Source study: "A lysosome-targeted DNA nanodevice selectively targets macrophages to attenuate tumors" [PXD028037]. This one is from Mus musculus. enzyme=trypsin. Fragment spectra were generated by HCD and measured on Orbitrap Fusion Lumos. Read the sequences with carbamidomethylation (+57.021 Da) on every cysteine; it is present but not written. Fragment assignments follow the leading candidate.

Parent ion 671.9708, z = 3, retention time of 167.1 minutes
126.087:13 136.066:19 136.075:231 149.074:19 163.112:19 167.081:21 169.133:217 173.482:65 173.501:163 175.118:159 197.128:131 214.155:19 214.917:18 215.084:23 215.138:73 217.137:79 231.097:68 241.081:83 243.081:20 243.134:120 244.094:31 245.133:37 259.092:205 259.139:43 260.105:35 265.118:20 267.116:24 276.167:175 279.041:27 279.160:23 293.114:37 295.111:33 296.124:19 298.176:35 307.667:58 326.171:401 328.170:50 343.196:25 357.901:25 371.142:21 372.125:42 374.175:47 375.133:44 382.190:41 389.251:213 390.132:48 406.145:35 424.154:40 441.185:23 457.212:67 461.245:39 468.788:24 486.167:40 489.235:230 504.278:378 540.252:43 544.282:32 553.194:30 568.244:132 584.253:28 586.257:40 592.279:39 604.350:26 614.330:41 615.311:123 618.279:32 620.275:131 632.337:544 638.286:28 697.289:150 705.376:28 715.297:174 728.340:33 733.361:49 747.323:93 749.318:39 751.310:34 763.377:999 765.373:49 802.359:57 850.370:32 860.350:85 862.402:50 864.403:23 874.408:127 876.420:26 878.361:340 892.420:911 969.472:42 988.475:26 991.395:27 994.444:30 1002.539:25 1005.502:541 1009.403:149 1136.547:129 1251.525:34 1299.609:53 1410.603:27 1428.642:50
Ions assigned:
imm Y 136.075
int(PV-28) 169.133
y1 175.118
int(PV) 197.128
int(IT) 215.138
int(ML-28) 217.137
a2 231.097
b2-18 241.081
int(LE) 243.134
int(QD) 244.094
int(ML) 245.133
b2 259.092
y2-17 259.139
int(MQ) 260.105
int(EY-28) 265.118
int(YM-28) 267.116
y2 276.167
int(EY) 293.114
int(YM) 295.111
y5-18^2 307.667
int(PVE) 326.171
int(MPV) 328.170
b3-18 372.125
int(MLE) 374.175
int(MQD) 375.133
y6^2 382.190
y3 389.251
b3 390.132
int(EYM-18) 406.145
int(EYM) 424.154
int(EMPV) 457.212
int(PVEY) 489.235
y4 504.278
b5-18 568.244
b5 586.257
y5-18 614.330
y5-17 615.311
int(PVEYM) 620.275
y5 632.337
b6-18 697.289
b6 715.297
int(PVEYML) 733.361
y6 763.377
a7 850.370
b7-18 860.350
y7-18 874.408
b7 878.361
y7 892.420
y8-17 988.475
b8-18 991.395
y8 1005.502
b8 1009.403
y9 1136.547
b10 1251.525
y10 1299.609
y11 1428.642
Interpretation: EEMPVEYMLEMQDITR
Confidence: 99%
Mods: none; Chemical formula: C85H136N20O30S3; Theoretical neutral mass: 2012.8893 Da; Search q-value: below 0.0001; Protein: Beta-hexosaminidase subunit alpha (Hexa, P29416); Protein positions: 393-408; Observed mass: 2012.891 Da; Residues whose order the peaks leave open: P4-V5